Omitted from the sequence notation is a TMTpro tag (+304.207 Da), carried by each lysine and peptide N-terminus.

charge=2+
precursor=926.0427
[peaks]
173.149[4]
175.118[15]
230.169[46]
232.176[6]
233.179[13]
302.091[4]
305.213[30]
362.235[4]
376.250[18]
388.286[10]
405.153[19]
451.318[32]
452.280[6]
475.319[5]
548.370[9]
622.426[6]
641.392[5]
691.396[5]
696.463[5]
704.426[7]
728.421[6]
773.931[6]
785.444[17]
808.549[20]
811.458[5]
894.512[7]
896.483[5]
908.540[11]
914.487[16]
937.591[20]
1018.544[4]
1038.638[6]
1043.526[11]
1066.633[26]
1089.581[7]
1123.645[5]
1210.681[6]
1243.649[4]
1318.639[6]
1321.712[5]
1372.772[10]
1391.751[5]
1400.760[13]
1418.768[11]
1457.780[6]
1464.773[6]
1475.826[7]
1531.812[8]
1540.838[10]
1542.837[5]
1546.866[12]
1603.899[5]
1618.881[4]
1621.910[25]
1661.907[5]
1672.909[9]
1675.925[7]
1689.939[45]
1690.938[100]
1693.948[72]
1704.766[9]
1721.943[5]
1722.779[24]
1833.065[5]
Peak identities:
451.318	y1 +K
641.392	y2 +W(kyn)
728.421	y3 +S
785.444	y4 +G
914.487	y5 +E
1043.526	y6 +E
1475.826	y7 +K
376.250	b1 +A
808.549	b2 +K
937.591	b3 +E
1066.633	b4 +E
1123.645	b5 +G
1210.681	b6 +S
1400.760	b7 +W(kyn)
896.483	y5-H2O
1038.638	a4
1372.772	a7
305.213	tag ion
Best match: AKEEGSW(kyn)K - probable, 90%
Molecular formula: C64[13C]21H138N14[15N]6O24
Matched intensity: 30%
Backbone bonds with an ion: 7 of 7
Protein's organism: Mus musculus

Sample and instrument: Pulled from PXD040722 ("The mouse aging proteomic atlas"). This sample is of Mus musculus origin. The digestion used trypsin. The peptides were measured on Orbitrap Fusion Lumos.